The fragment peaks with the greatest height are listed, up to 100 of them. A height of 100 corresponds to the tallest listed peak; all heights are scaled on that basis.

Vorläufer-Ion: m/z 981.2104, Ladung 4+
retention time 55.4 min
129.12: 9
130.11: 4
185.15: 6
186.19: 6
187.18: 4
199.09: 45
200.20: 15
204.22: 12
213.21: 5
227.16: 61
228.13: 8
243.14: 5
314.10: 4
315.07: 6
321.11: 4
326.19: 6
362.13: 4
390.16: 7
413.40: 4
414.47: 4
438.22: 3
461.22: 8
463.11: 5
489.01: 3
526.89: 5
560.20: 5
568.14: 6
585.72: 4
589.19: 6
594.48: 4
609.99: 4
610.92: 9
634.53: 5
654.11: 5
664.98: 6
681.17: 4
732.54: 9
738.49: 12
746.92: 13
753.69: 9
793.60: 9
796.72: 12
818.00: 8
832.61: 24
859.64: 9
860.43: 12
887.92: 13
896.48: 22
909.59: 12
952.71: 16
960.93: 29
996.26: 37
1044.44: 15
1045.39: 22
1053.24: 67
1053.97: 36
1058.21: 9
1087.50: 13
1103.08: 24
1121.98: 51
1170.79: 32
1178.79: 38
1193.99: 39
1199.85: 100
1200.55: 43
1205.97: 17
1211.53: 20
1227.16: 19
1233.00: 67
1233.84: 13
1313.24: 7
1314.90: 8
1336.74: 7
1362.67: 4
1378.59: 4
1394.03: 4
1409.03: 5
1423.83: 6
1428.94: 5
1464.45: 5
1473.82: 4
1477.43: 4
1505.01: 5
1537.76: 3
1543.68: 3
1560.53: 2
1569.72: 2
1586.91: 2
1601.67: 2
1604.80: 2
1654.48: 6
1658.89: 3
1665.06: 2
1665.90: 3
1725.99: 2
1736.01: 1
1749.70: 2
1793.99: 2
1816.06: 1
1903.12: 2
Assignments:
ion	m/z
y1-H2O	129.12
y2-H2O	186.19
a2	199.09
y2	204.22
b2	227.16
y3-H2O	315.07
b3	326.19
y4	390.16
b4	413.40
y5	461.22
b5	560.20
y6	589.19
y11(2+)	610.92
y13(2+)	732.54
y15(2+)	832.61
y16(2+)	896.48
b16(2+)	909.59
y17(2+)	960.93
y18(2+)	996.26
y19(2+)	1053.24
y29(3+)	1087.50
y31(3+)	1170.79
y32(3+)	1199.85
y33(3+)	1233.00
b12	1362.67
y27(2+)	1537.76
b14	1604.80
Best candidate: LLVSM(+15.99)CQGNRDENQNVNAQQAEQDAQRLYQAGEGK (prob. 99%)
PTMs: oxidation on M5
Formula: C158H257N53O60S2
Theoretical neutral mass: 3920.8130 Da
Bond coverage: 19 of 34
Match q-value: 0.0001
Protein match: Annexin (anxa7.L, Q6DCF9)
Protein positions: 354-388
Protein's organism: Xenopus laevis
Measured neutral mass: 3920.812 Da

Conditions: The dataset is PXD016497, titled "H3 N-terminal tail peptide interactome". The biological source of the sample is Xenopus laevis. Recorded for this sample: material: egg extract; extract: biotinylated H3.3 N-terminal tail peptide pull-down, streptavidin beads. Proteins were subjected to digestion with trypsin. Peptides were fragmented with HCD and the spectra were recorded on Orbitrap Fusion. Fragments were measured at unit resolution, so match them within 0.5 m/z.